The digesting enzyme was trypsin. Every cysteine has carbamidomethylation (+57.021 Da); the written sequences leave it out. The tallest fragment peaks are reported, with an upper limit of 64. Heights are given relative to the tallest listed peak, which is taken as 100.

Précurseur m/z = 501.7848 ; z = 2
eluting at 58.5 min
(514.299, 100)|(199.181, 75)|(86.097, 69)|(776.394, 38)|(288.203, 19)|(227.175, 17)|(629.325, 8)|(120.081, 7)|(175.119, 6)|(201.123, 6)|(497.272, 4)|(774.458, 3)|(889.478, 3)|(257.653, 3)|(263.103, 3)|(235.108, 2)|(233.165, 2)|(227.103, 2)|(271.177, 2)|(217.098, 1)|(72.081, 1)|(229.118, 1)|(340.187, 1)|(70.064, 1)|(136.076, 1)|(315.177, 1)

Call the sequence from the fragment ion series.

From precursor m/z 501.7848 and charge 2+, the neutral mass comes to 1001.555 Da.

y ions: C-terminus first, starting mass water plus a proton (19.018):
y1 175.119: +156.101 = R
y2 288.203: +113.084 = L/I
y4 514.299: +226.096 = possibly E + P (order not shown)
y5 629.325: +115.026 = D
y6 776.394: +147.069 = F
y7 889.478: +113.084 = L/I
Final y -> MH+: 113.08 = L/I

Partial sequence: LLFD[226.096]LR. Any L could be I.

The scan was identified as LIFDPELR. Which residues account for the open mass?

- PE: calculated 226.095, observed 226.096
Calculated mass 1001.555 Da; observed 1001.555 Da.

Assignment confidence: high, 99%
Marked peaks:
70.064,immonium P
86.097,immonium L/I
120.081,immonium F
175.119,y1+
199.181,a2+
227.103,int(PE)
227.175,b2+
235.108,int(FD-CO)
257.653,y4++
263.103,int(FD)
271.177,y2-NH3+
288.203,y2+
340.187,int(PEL)
497.272,y4-NH3+
514.299,y4+
629.325,y5+
776.394,y6+
889.478,y7+